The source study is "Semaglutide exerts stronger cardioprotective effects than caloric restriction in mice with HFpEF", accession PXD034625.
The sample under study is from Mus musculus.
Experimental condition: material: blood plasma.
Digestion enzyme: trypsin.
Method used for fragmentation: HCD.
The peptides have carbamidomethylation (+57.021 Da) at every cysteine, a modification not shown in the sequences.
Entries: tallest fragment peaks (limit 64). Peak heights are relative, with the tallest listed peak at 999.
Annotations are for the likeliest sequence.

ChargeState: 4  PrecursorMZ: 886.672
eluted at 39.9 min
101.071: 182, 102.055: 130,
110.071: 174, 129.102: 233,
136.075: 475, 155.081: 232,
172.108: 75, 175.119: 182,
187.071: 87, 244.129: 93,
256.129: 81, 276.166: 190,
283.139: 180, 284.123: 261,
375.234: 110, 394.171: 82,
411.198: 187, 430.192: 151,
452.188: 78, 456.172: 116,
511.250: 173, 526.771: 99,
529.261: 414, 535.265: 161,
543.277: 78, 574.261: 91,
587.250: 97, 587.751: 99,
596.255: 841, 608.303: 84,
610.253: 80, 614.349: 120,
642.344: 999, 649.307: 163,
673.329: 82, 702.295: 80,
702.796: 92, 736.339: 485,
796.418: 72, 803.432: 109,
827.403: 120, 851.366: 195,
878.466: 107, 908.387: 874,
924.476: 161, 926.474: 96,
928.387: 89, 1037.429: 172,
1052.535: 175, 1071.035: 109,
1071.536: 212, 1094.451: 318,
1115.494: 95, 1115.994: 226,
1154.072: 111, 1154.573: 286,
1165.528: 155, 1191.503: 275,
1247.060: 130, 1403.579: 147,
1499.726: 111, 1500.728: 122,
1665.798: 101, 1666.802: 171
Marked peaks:
- b6, 642.344
- y8, 908.387
- y11++, 596.255
- y6, 736.339
- immonium Y, 136.075
- b5, 529.261
- y10, 1094.451
- y11, 1191.503
- internal PGE, 284.123
- internal PG, 155.081
- y20++ isotope, 1115.994
- b19++ isotope, 1071.536
- y7, 851.366
- y2, 276.166
- internal PGQQ, 411.198
- y1, 175.119
- immonium Q, 101.071
- internal PGQ, 283.139
- b10, 1052.535
- immonium H, 110.071
- b5-H2O, 511.250
- y9, 1037.429
- y5, 649.307
- y4, 535.265
- b9, 924.476
- b4, 430.192
- y13, 1403.579
- immonium E, 102.055
- a6, 614.349
- internal NEPS(fo), 456.172
- y3, 375.234
- b19++, 1071.035
- b10++, 526.771
- y11-H2O++ isotope, 587.751
- y11-H2O++, 587.250
- y20++, 1115.494
- internal DK, 244.129
- y13++ isotope, 702.796
- internal PGQQY, 574.261
- b2, 187.071
- b11++, 608.303
- internal PGQQYV, 673.329
- b5-H2O++, 256.129
- y13++, 702.295
- internal HANE, 452.188
- b8, 796.418
Matches:
* ADDKVLPGQQYVYVLHANEPS(fo)PGEGDSNCVTR (0.90)
Share of listed intensity explained: 82%
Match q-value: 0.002
Organism: Mus musculus
Neutral mass: 3542.659 Da
Order not shown by the fragments: A1-D2, D3-K4, P7-G8, Y13-E19, P20-S21